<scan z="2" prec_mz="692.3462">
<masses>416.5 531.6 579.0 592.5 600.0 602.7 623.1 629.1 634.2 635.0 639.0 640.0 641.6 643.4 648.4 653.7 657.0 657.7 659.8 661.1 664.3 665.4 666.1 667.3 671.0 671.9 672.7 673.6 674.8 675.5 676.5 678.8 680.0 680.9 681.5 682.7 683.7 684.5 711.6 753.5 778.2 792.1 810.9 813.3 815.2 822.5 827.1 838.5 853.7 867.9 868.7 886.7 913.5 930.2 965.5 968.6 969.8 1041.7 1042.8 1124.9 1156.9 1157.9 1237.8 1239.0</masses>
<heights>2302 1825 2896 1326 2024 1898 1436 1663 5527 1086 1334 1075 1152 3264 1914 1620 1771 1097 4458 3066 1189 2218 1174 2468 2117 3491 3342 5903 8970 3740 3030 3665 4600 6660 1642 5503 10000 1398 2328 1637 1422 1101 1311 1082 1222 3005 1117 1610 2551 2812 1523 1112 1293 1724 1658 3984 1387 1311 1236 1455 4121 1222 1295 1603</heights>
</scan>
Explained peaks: 416.5 is y(4); 531.6 is y(5); 602.7 is y(6); 673.6 is y(7); 683.7 is precursor-18^2; 711.6 is b(7); 810.9 is y(8); 853.7 is b(9); 867.9 is y(9); 868.7 is y(9) 13C; 968.6 is b(10); 1041.7 is y(11); 1124.9 is b(12); 1156.9 is y(12); 1157.9 is y(12) 13C; 1237.8 is b(13)
First choice: VQDSSGHAAN[Deamidated]GVLK
Reliability: very high, 99%
Molecular formula: C57H94N18O22; Explained intensity: 29%; Cleavages seen: 10 of 13; Observed mass: 1382.678 Da

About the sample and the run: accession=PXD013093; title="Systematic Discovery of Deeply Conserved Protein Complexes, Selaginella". The biological source of the sample is Selaginella moellendorffii. Co-fractionation mass spectrometry of a native protein extract from the spike moss Selaginella moellendorffii to discover conserved protein complexes. One extract from green tissue was separated by size exclusion chromatography and by a triple-column ion exchange series, and each fraction was analysed by LC-MS/MS. Recorded for this sample: run type: fraction series; material: green tissue; extract: native protein extract, size exclusion chromatography; fraction: SEC fraction 23. The proteins underwent trypsin digestion. MS used: Orbitrap Fusion Lumos. Fragment masses are of low resolution, good to about 0.5 m/z.